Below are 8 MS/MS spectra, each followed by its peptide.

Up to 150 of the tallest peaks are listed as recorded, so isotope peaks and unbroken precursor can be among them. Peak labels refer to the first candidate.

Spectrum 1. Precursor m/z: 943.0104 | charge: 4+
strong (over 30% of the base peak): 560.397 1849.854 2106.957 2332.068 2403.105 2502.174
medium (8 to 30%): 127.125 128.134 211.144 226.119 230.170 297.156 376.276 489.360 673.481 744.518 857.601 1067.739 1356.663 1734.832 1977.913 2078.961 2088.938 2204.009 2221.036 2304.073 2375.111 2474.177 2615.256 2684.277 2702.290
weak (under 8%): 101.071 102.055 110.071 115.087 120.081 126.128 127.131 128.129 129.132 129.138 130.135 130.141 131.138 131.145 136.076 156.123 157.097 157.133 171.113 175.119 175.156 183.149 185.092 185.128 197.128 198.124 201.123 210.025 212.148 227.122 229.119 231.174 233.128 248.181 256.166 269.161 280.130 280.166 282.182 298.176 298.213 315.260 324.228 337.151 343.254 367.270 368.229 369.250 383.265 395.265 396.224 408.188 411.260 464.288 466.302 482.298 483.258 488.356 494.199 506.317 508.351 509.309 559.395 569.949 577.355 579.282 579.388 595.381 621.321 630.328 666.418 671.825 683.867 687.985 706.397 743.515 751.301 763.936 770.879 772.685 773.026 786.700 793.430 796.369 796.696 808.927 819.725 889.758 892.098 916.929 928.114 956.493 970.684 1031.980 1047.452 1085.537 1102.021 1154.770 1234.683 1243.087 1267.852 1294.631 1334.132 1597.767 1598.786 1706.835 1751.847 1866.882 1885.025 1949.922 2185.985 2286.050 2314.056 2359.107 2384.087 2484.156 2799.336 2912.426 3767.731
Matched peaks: 376.276 -> y1, 489.360 -> y2, 560.397 -> y3, 673.481 -> y4, 744.518 -> y5, 857.601 -> y6, 970.684 -> y7, 1067.739 -> y8, 1154.770 -> y9, 1267.852 -> y10, 343.254 -> b1, 506.317 -> b2, 577.355 -> b3, 706.397 -> b4, 793.430 -> b5, 956.493 -> b6, 1085.537 -> b7, 621.321 -> b8²⁺, 1356.663 -> b9, 770.879 -> b11²⁺, 1597.767 -> b12, 1734.832 -> b13, 1849.854 -> b14, 1977.913 -> b15, 2106.957 -> b16, 2204.009 -> b17, 2332.068 -> b18, 2403.105 -> b19, 2502.174 -> b20, 2615.256 -> b21, 2702.290 -> b22, 2799.336 -> b23, 2912.426 -> b24, 2088.938 -> b16-H2O, 2185.985 -> b17-H2O, 2314.056 -> b18-H2O, 2484.156 -> b20-H2O, 1243.087 -> b20-NH3²⁺, 2684.277 -> b22-H2O, 315.260 -> a1, 1706.835 -> a13, 1949.922 -> a15, 2078.961 -> a16, 2304.073 -> a18, 2375.111 -> a19, 2474.177 -> a20, 1885.025 -> precursor²⁺, 157.097 -> PS-CO internal, 157.133 -> IA-CO internal, 171.113 -> AV internal, 183.149 -> PL-CO internal, 185.092 -> PS internal, 185.128 -> IA internal, 198.124 -> PQ-CO internal, 201.123 -> LS internal, 211.144 -> PL internal, 226.119 -> PQ internal, 256.166 -> AIA internal, 280.166 -> LSP-H2O internal, 297.156 -> PQA internal, 298.176 -> LSP internal, 298.213 -> LIA internal, 324.228 -> PLI internal, 369.250 -> IAIA internal, 395.265 -> PLIA internal, 396.224 -> PQAV internal, 411.260 -> LSPL internal, 494.199 -> PSGHD internal, 508.351 -> PLIAI internal, 509.309 -> PQAVL internal, 579.388 -> PLIAIA internal, 101.071 -> Imm-Q, 102.055 -> Imm-E, 110.071 -> Imm-H, 136.076 -> Imm-Y, 230.170 -> cleaved tag, 126.128 -> tag reporter, 127.125 -> tag reporter, 127.131 -> tag reporter, 128.129 -> tag reporter, 128.134 -> tag reporter, 129.132 -> tag reporter, 129.138 -> tag reporter, 130.135 -> tag reporter, 130.141 -> tag reporter, 131.138 -> tag reporter, 131.145 -> tag reporter, 212.148 -> PL internal isotope, 227.122 -> PQ internal isotope, 231.174 -> cleaved tag isotope
Likeliest peptide: [TMT6plex]-LYAESYERDPSGHDQEPQAVLSPLIAIALK[TMT6plex]
Confidence in the match: very high
Other contenders: none
Modified residues: a TMT 6/10/11-plex tag on the N-terminus and a TMT 6/10/11-plex tag on K30
Calculated mass: 3768.0140 Da
Error: -0.4 ppm

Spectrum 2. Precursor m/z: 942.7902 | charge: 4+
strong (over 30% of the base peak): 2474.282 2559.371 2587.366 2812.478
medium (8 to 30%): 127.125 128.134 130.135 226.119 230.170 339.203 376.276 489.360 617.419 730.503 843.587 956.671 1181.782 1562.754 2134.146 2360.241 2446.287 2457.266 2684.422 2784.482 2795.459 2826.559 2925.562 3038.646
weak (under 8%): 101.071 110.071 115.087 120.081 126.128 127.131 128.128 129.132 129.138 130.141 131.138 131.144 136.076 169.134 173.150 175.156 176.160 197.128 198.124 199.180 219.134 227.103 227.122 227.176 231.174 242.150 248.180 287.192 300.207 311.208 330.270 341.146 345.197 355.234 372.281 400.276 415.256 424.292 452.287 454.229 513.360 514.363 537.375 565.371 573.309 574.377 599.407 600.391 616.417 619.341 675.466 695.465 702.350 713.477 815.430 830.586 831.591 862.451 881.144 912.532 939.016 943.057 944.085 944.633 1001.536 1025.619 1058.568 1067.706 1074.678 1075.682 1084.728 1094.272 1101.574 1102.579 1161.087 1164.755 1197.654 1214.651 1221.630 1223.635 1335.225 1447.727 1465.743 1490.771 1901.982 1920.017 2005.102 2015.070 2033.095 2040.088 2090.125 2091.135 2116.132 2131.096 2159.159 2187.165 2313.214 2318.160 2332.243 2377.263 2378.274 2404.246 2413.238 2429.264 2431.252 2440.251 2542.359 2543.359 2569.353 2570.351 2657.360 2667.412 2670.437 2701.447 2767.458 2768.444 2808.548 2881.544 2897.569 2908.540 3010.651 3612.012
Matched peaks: 376.276 -> y1, 489.360 -> y2, 617.419 -> y3, 730.503 -> y4, 843.587 -> y5, 956.671 -> y6, 1084.728 -> y7, 1181.782 -> y8, 345.197 -> b1, 573.309 -> b3, 702.350 -> b4, 815.430 -> b5, 1058.568 -> b7, 1221.630 -> b8, 1447.727 -> b10, 1562.754 -> b11, 1920.017 -> b12, 2033.095 -> b13, 2134.146 -> b14, 2360.241 -> b16, 2474.282 -> b17, 2587.366 -> b18, 2684.422 -> b19, 2812.478 -> b20, 2925.562 -> b21, 3038.646 -> b22, 599.407 -> y3-H2O, 600.391 -> y3-NH3, 713.477 -> y4-NH3, 1067.706 -> y7-NH3, 1164.755 -> y8-NH3, 2015.070 -> b13-H2O, 2116.132 -> b14-H2O, 2457.266 -> b17-NH3, 2569.353 -> b18-H2O, 2667.412 -> b19-NH3, 2795.459 -> b20-NH3, 2908.540 -> b21-NH3, 2005.102 -> a13, 2332.243 -> a16, 2446.287 -> a17, 2559.371 -> a18, 2784.482 -> a20, 2897.569 -> a21, 3010.651 -> a22, 198.124 -> PQ-CO internal, 199.180 -> IL-CO internal, 226.119 -> PQ internal, 227.103 -> PE internal, 227.176 -> IL internal, 242.150 -> QI internal, 339.203 -> LPQ internal, 341.146 -> PEN internal, 355.234 -> QIL internal, 452.287 -> LPQI internal, 454.229 -> PENL internal, 565.371 -> PQILL internal, 101.071 -> Imm-Q, 136.076 -> Imm-Y, 230.170 -> cleaved tag, 126.128 -> tag reporter, 127.125 -> tag reporter, 127.131 -> tag reporter, 128.128 -> tag reporter, 128.134 -> tag reporter, 129.132 -> tag reporter, 129.138 -> tag reporter, 130.135 -> tag reporter, 130.141 -> tag reporter, 131.138 -> tag reporter, 131.144 -> tag reporter, 227.122 -> PQ internal isotope, 231.174 -> cleaved tag isotope, 2570.351 -> b18-H2O isotope
Likeliest peptide: [TMT6plex]-DLDELSRYPEDK[TMT6plex]ITPENLPQILLQLK[TMT6plex]
Confidence in the match: very high
Other contenders: none
Modified residues: a TMT 6/10/11-plex tag on the N-terminus, a TMT 6/10/11-plex tag on K12 and a TMT 6/10/11-plex tag on K26
Calculated mass: 3767.1329 Da
Error: -0.3 ppm

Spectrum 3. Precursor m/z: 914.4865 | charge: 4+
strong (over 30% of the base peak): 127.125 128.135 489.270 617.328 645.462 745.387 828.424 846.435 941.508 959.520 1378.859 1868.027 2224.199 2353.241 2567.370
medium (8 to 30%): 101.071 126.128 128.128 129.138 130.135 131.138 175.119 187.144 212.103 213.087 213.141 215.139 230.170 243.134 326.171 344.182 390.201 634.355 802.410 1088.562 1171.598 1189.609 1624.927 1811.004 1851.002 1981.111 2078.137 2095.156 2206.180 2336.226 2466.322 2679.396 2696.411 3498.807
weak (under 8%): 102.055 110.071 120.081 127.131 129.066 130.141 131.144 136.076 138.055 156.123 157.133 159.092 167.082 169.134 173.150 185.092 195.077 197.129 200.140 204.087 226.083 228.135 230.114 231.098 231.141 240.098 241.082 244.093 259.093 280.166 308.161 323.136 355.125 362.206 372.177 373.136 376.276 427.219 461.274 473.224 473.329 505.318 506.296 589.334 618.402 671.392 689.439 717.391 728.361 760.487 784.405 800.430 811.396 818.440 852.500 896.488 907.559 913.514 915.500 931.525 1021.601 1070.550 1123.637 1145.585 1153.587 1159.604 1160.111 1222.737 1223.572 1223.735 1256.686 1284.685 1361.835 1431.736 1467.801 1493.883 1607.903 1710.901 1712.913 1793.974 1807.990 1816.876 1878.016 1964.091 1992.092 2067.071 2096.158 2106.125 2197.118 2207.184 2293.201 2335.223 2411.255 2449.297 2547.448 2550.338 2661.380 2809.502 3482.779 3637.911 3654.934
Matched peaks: 175.119 -> y1, 645.462 -> y3, 760.487 -> y4, 907.559 -> y5, 1021.601 -> y6, 1378.859 -> y7, 1493.883 -> y8, 1624.927 -> y9, 1811.004 -> y10, 1868.027 -> y11, 1981.111 -> y12, 2095.156 -> y13, 2224.199 -> y14, 2353.241 -> y15, 2466.322 -> y16, 2567.370 -> y17, 2696.411 -> y18, 2809.502 -> y19, 390.201 -> b1, 489.270 -> b2, 617.328 -> b3, 745.387 -> b4, 846.435 -> b5, 959.520 -> b6, 1088.562 -> b7, 1189.609 -> b8, 1431.736 -> b10, 1361.835 -> y7-NH3, 1607.903 -> y9-NH3, 1793.974 -> y10-NH3, 1851.002 -> y11-NH3, 1964.091 -> y12-NH3, 2078.137 -> y13-NH3, 2206.180 -> y14-H2O, 2335.223 -> y15-H2O, 2336.226 -> y15-NH3, 2449.297 -> y16-NH3, 2550.338 -> y17-NH3, 2679.396 -> y18-NH3, 728.361 -> b4-NH3, 828.424 -> b5-H2O, 941.508 -> b6-H2O, 1070.550 -> b7-H2O, 1171.598 -> b8-H2O, 1284.685 -> b9-H2O, 362.206 -> a1, 461.274 -> a2, 589.334 -> a3, 717.391 -> a4, 818.440 -> a5, 931.525 -> a6, 3654.934 -> precursor, 187.144 -> TI-CO internal, 197.129 -> TI-H2O internal, 200.140 -> VQ-CO internal, 212.103 -> QT-H2O internal, 213.087 -> ET-H2O internal, 215.139 -> TI internal, 226.083 -> EN-H2O internal, 228.135 -> VQ internal, 230.114 -> QT internal, 231.098 -> ET internal, 241.082 -> EE-H2O internal, 243.134 -> IE internal, 244.093 -> EN internal, 259.093 -> EE internal, 326.171 -> TIE-H2O internal, 344.182 -> TIE internal, 355.125 -> EEN-H2O internal, 372.177 -> IEE internal, 373.136 -> EEN internal, 473.224 -> ETIE internal, 101.071 -> Imm-Q, 102.055 -> Imm-E, 120.081 -> Imm-F, 159.092 -> Imm-W, 230.170 -> cleaved tag, 126.128 -> tag reporter, 127.125 -> tag reporter, 127.131 -> tag reporter, 128.128 -> tag reporter, 128.135 -> tag reporter, 129.138 -> tag reporter, 130.135 -> tag reporter, 130.141 -> tag reporter, 131.138 -> tag reporter, 131.144 -> tag reporter, 2096.158 -> y13 isotope, 2207.184 -> y14-H2O isotope
Likeliest peptide: [TMT6plex]-C[Carbamidomethyl]VQQTIETIEENIGWMDK[TMT6plex]NFDK[TMT6plex]IR
Confidence in the match: very high
Other contenders: none
Modified residues: a TMT 6/10/11-plex tag on the N-terminus, carbamidomethylation on C1, a TMT 6/10/11-plex tag on K18 and a TMT 6/10/11-plex tag on K22
Calculated mass: 3653.9154 Da
Error: +0.4 ppm

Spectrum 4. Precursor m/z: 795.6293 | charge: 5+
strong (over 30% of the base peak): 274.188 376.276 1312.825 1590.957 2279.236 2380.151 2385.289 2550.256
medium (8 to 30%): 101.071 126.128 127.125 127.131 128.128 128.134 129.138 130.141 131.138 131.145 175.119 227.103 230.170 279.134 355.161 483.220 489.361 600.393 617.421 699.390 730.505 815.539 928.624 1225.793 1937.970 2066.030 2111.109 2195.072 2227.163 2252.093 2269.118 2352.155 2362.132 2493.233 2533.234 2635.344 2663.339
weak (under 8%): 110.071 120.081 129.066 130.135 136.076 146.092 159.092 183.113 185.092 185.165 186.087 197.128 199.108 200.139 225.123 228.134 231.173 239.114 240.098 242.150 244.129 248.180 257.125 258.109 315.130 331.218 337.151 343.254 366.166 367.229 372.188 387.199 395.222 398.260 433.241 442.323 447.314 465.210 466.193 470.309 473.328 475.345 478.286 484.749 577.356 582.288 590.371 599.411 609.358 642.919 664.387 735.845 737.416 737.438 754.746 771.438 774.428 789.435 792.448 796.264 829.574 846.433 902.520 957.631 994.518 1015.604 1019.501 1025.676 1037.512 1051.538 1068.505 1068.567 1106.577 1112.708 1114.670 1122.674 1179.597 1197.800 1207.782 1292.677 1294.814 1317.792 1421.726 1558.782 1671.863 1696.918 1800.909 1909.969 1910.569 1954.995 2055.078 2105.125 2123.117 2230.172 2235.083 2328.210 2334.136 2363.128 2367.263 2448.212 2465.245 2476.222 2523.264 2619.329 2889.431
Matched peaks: 376.276 -> y1, 489.361 -> y2, 617.421 -> y3, 730.505 -> y4, 829.574 -> y5, 957.631 -> y6, 367.229 -> b1, 609.358 -> b3, 737.416 -> b4, 433.241 -> b5²⁺, 994.518 -> b6, 1051.538 -> b7, 1179.597 -> b8, 1292.677 -> b9, 1421.726 -> b10, 1558.782 -> b11, 1671.863 -> b12, 1800.909 -> b13, 1937.970 -> b14, 2066.030 -> b15, 2195.072 -> b16, 2252.093 -> b17, 2380.151 -> b18, 2493.233 -> b19, 2550.256 -> b20, 2663.339 -> b21, 2889.431 -> b23, 599.411 -> y3-H2O, 600.393 -> y3-NH3, 2235.083 -> b17-NH3, 2362.132 -> b18-H2O, 2476.222 -> b19-NH3, 2533.234 -> b20-NH3, 1909.969 -> a14, 2352.155 -> a18, 2465.245 -> a19, 2635.344 -> a21, 315.130 -> QEG internal, 337.151 -> PEQ-H2O internal, 355.161 -> PEQ internal, 483.220 -> PEQQ internal, 582.288 -> PEQQV internal, 101.071 -> Imm-Q, 110.071 -> Imm-H, 230.170 -> cleaved tag, 126.128 -> tag reporter, 127.125 -> tag reporter, 127.131 -> tag reporter, 128.128 -> tag reporter, 128.134 -> tag reporter, 129.138 -> tag reporter, 130.135 -> tag reporter, 130.141 -> tag reporter, 131.138 -> tag reporter, 131.145 -> tag reporter, 231.173 -> cleaved tag isotope, 2363.128 -> b18-H2O isotope
Likeliest peptide: [TMT6plex]-HLEQQEGQLEHLEHQEGQLGLPEQQVLQLK[TMT6plex]
Confidence in the match: very high
Other contenders: none
Modified residues: a TMT 6/10/11-plex tag on the N-terminus and a TMT 6/10/11-plex tag on K30
Calculated mass: 3973.1063 Da
Error: +1.0 ppm

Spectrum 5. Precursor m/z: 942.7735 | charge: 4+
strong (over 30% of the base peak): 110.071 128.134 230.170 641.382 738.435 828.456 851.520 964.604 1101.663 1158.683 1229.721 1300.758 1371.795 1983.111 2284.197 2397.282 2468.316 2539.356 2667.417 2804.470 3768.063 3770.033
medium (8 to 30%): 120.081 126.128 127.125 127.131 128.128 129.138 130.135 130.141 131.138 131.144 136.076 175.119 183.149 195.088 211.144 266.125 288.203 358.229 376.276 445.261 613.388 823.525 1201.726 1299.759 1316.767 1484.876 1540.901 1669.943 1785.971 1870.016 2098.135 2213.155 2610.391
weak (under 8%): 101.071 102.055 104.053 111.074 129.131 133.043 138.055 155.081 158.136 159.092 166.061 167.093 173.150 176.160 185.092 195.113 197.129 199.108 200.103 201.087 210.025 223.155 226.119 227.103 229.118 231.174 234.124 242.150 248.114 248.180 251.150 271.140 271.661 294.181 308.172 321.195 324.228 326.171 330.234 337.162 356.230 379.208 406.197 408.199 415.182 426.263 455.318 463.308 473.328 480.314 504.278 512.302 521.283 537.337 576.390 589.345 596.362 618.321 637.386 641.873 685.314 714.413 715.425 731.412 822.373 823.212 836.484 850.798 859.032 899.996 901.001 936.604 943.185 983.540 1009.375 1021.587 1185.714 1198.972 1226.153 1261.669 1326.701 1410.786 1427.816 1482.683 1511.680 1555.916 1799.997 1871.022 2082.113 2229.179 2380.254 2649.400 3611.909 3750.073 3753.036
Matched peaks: 175.119 -> y1, 288.203 -> y2, 504.278 -> y4, 618.321 -> y5, 828.456 -> y7, 1185.714 -> y8, 1299.759 -> y9, 1427.816 -> y10, 714.413 -> y10²⁺, 1540.901 -> y11, 1669.943 -> y12, 899.996 -> y13²⁺, 1870.016 -> y14, 1983.111 -> y15, 2098.135 -> y16, 2213.155 -> y17, 2284.197 -> y18, 2397.282 -> y19, 2468.316 -> y20, 2539.356 -> y21, 2610.391 -> y22, 2667.417 -> y23, 2804.470 -> y24, 358.229 -> b1, 445.261 -> b2, 641.382 -> b4, 738.435 -> b5, 851.520 -> b6, 964.604 -> b7, 1101.663 -> b8, 1158.683 -> b9, 1229.721 -> b10, 1300.758 -> b11, 1371.795 -> b12, 1484.876 -> b13, 1555.916 -> b14, 1785.971 -> b16, 1410.786 -> y10-NH3, 983.540 -> y15-NH3²⁺, 2380.254 -> y19-NH3, 1261.669 -> y21-NH3²⁺, 2649.400 -> y23-H2O, 641.873 -> b11-H2O²⁺, 2082.113 -> b19-NH3, 1226.153 -> b22-H2O²⁺, 330.234 -> a1, 613.388 -> a4, 823.525 -> a6, 936.604 -> a7, 1201.726 -> a10, 3768.063 -> precursor, 167.093 -> HG-CO internal, 183.149 -> PI-CO internal, 185.092 -> SP internal, 195.088 -> HG internal, 197.129 -> PV internal, 200.103 -> GAA internal, 201.087 -> AE internal, 211.144 -> PI internal, 223.155 -> LH-CO internal, 229.118 -> DL internal, 242.150 -> LQ internal, 251.150 -> LH internal, 266.125 -> HGA internal, 271.140 -> GAAA internal, 294.181 -> PVP internal, 308.172 -> LHG internal, 324.228 -> PIL internal, 337.162 -> HGAA internal, 379.208 -> LHGA internal, 415.182 -> LADD internal, 455.318 -> K[TMT6plex]P internal, 589.345 -> PILHGA internal, 101.071 -> Imm-Q, 102.055 -> Imm-E, 110.071 -> Imm-H, 230.170 -> cleaved tag, 126.128 -> tag reporter, 127.125 -> tag reporter, 127.131 -> tag reporter, 128.128 -> tag reporter, 128.134 -> tag reporter, 129.131 -> tag reporter, 129.138 -> tag reporter, 130.135 -> tag reporter, 130.141 -> tag reporter, 131.138 -> tag reporter, 131.144 -> tag reporter, 111.074 -> Imm-H isotope, 231.174 -> cleaved tag isotope, 1871.022 -> y14 isotope
Likeliest peptide: [TMT6plex]-QSPVPILHGAAALADDLAEELQNK[TMT6plex]PLNSEIR
Confidence in the match: very high
Other contenders: none
Modified residues: a TMT 6/10/11-plex tag on the N-terminus and a TMT 6/10/11-plex tag on K24
Calculated mass: 3767.0623 Da
Error: +0.7 ppm

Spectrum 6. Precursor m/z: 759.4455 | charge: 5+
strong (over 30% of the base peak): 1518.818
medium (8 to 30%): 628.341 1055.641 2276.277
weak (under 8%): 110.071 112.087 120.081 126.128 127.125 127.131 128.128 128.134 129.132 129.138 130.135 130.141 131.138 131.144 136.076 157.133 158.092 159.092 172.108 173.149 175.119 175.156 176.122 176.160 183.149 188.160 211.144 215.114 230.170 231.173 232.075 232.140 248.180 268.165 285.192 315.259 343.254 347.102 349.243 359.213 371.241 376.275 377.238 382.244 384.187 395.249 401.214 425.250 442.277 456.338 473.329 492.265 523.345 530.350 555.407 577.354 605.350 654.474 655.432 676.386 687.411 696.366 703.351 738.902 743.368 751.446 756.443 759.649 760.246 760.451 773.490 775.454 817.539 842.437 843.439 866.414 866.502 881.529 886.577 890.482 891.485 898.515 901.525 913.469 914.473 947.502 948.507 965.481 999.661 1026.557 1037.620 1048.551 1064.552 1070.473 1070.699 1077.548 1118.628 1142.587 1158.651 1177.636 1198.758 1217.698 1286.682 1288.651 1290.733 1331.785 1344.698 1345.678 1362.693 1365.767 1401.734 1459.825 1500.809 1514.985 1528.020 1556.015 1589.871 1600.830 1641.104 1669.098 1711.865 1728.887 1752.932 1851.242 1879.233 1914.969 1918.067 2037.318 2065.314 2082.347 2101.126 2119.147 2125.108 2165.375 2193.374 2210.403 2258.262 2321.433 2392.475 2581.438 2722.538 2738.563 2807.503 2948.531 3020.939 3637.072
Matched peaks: 175.119 -> y1, 401.214 -> y3, 1055.641 -> y7, 1401.734 -> y10, 1600.830 -> y12, 1728.887 -> y13, 1914.969 -> y14, 2125.108 -> y16, 773.490 -> b3, 886.577 -> b4, 999.661 -> b5, 1070.699 -> b6, 1198.758 -> b7, 1556.015 -> b8, 1669.098 -> b9, 1879.233 -> b11, 2065.314 -> b12, 2193.374 -> b13, 2321.433 -> b14, 2392.475 -> b15, 2738.563 -> b18, 158.092 -> y1-NH3, 384.187 -> y3-NH3, 1711.865 -> y13-NH3, 1528.020 -> a8, 1641.104 -> a9, 1851.242 -> a11, 2037.318 -> a12, 2165.375 -> a13, 112.087 -> Imm-R-NH3, 159.092 -> Imm-W, 230.170 -> cleaved tag, 126.128 -> tag reporter, 127.125 -> tag reporter, 127.131 -> tag reporter, 128.128 -> tag reporter, 128.134 -> tag reporter, 129.132 -> tag reporter, 129.138 -> tag reporter, 130.135 -> tag reporter, 130.141 -> tag reporter, 131.138 -> tag reporter, 131.144 -> tag reporter, 176.122 -> y1 isotope, 231.173 -> cleaved tag isotope
Likeliest peptide: [TMT6plex]-GK[TMT6plex]ELLAQK[TMT6plex]LPLWQQAC[Carbamidomethyl]ADPSK[TMT6plex]IPER
Confidence in the match: high
Other contenders: none
Modified residues: a TMT 6/10/11-plex tag on the N-terminus, a TMT 6/10/11-plex tag on K2, a TMT 6/10/11-plex tag on K8, carbamidomethylation on C16 and a TMT 6/10/11-plex tag on K21
Calculated mass: 3792.1896 Da
Error: +0.4 ppm

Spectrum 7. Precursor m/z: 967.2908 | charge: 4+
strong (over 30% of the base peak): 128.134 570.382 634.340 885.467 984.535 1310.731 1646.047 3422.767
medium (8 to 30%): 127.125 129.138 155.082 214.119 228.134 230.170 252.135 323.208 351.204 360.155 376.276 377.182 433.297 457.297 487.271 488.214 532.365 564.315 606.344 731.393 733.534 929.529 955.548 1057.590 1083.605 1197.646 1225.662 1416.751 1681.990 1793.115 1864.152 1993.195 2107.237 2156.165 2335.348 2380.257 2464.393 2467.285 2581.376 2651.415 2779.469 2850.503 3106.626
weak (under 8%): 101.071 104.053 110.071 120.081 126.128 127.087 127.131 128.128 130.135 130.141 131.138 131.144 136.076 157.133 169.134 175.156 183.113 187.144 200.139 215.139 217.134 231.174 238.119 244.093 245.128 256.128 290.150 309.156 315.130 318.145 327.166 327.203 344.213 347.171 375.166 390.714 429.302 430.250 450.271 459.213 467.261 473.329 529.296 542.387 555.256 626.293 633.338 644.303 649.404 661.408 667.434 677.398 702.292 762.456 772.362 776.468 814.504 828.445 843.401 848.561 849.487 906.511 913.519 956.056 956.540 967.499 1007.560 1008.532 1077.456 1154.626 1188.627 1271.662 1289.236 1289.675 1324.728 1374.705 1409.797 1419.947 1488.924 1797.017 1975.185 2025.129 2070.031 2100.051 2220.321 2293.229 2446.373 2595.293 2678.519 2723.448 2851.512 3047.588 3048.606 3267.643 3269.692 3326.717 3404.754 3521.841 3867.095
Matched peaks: 376.276 -> y1, 733.534 -> y2, 848.561 -> y3, 1419.947 -> y6, 1646.047 -> y8, 1793.115 -> y9, 1864.152 -> y10, 1993.195 -> y11, 2107.237 -> y12, 2220.321 -> y13, 2335.348 -> y14, 2464.393 -> y15, 1289.236 -> y16²⁺, 2678.519 -> y17, 344.213 -> b1, 457.297 -> b2, 570.382 -> b3, 667.434 -> b4, 814.504 -> b5, 929.529 -> b6, 1057.590 -> b7, 1188.627 -> b8, 1289.675 -> b9, 1975.185 -> y11-H2O, 2446.373 -> y15-H2O, 1271.662 -> b9-H2O, 429.302 -> a2, 542.387 -> a3, 315.130 -> NEA internal, 360.155 -> PFD internal, 488.214 -> PFDQ internal, 913.519 -> PETK[TMT6plex]LD internal, 101.071 -> Imm-Q, 104.053 -> Imm-M, 120.081 -> Imm-F, 230.170 -> cleaved tag, 126.128 -> tag reporter, 127.125 -> tag reporter, 127.131 -> tag reporter, 128.128 -> tag reporter, 128.134 -> tag reporter, 129.138 -> tag reporter, 130.135 -> tag reporter, 130.141 -> tag reporter, 131.138 -> tag reporter, 131.144 -> tag reporter, 231.174 -> cleaved tag isotope
Likeliest peptide: [TMT6plex]-NLIPFDQMTIEDLNEAFPETK[TMT6plex]LDK[TMT6plex]K[TMT6plex]
Confidence in the match: very high
Other contenders: none
Modified residues: a TMT 6/10/11-plex tag on the N-terminus, a TMT 6/10/11-plex tag on K21, a TMT 6/10/11-plex tag on K24 and a TMT 6/10/11-plex tag on K25
Calculated mass: 3865.1359 Da
Error: -0.5 ppm

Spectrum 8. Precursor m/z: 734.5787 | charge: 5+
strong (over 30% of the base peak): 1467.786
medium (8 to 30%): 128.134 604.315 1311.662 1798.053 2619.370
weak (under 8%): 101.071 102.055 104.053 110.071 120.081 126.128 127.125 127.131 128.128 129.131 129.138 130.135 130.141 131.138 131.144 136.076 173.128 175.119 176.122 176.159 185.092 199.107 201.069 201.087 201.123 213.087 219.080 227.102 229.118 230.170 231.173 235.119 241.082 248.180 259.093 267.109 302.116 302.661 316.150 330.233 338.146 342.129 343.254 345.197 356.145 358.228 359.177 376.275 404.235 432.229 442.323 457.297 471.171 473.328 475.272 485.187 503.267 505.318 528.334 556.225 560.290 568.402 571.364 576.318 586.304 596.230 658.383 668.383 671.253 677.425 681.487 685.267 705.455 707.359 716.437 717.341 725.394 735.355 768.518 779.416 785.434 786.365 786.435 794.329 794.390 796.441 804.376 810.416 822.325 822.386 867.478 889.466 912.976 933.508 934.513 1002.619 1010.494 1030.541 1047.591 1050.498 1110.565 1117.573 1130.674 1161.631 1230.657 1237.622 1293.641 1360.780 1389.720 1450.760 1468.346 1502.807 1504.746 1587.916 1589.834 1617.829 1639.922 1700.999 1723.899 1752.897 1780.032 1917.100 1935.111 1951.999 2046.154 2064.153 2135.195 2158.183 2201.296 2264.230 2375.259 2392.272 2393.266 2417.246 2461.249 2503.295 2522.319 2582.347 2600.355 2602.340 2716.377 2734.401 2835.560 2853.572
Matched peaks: 376.275 -> y1, 505.318 -> y2, 668.383 -> y3, 796.441 -> y4, 867.478 -> y5, 1030.541 -> y6, 1117.573 -> y7, 1230.657 -> y8, 1587.916 -> y9, 1700.999 -> y10, 1798.053 -> y11, 1935.111 -> y12, 2064.153 -> y13, 2135.195 -> y14, 2264.230 -> y15, 2522.319 -> y17, 2619.370 -> y18, 2734.401 -> y19, 345.197 -> b1, 432.229 -> b2, 503.267 -> b3, 604.315 -> b4, 822.386 -> b6, 1050.498 -> b8, 779.416 -> y4-NH3, 1780.032 -> y11-H2O, 1917.100 -> y12-H2O, 2046.154 -> y13-H2O, 2375.259 -> y16-H2O, 2602.340 -> y18-NH3, 2716.377 -> y19-H2O, 586.304 -> b4-H2O, 717.341 -> b5-H2O, 804.376 -> b6-H2O, 1311.662 -> b20-NH3²⁺, 404.235 -> a2, 475.272 -> a3, 576.318 -> a4, 794.390 -> a6, 173.128 -> SL-CO internal, 185.092 -> DP-CO internal, 199.107 -> PE-CO internal, 201.069 -> MS-H2O internal, 201.087 -> EA internal, 201.123 -> SL internal, 213.087 -> DP internal, 219.080 -> MS internal, 227.102 -> PE internal, 229.118 -> LD internal, 235.119 -> HP internal, 241.082 -> EE-H2O internal, 259.093 -> EE internal, 267.109 -> EH internal, 316.150 -> SLD internal, 338.146 -> AEH internal, 342.129 -> DPE internal, 356.145 -> PEE internal, 471.171 -> DPEE internal, 485.187 -> PEEE internal, 556.225 -> PEEEA internal, 568.402 -> PIK[TMT6plex] internal, 681.487 -> PIK[TMT6plex]I internal, 685.267 -> PEEEAE internal, 768.518 -> PIK[TMT6plex]IS internal, 101.071 -> Imm-Q, 102.055 -> Imm-E, 104.053 -> Imm-M, 110.071 -> Imm-H, 136.076 -> Imm-Y, 230.170 -> cleaved tag, 126.128 -> tag reporter, 127.125 -> tag reporter, 127.131 -> tag reporter, 128.128 -> tag reporter, 128.134 -> tag reporter, 129.131 -> tag reporter, 129.138 -> tag reporter, 130.135 -> tag reporter, 130.141 -> tag reporter, 131.138 -> tag reporter, 131.144 -> tag reporter, 231.173 -> cleaved tag isotope
Likeliest peptide: [TMT6plex]-DSATMSLDPEEEAEHPIK[TMT6plex]ISYAQYEK[TMT6plex]
Confidence in the match: very high
Other contenders: none
Modified residues: a TMT 6/10/11-plex tag on the N-terminus, a TMT 6/10/11-plex tag on K18 and a TMT 6/10/11-plex tag on K26
Calculated mass: 3667.8536 Da
Error: +1.0 ppm

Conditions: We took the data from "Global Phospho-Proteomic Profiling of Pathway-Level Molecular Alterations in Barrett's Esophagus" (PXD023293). Sample source (organism): Homo sapiens. Enzymatic digestion was performed using trypsin. MS/MS acquired on Q Exactive HF-X. The software merged each recognised isotope cluster into one peak at charge 1.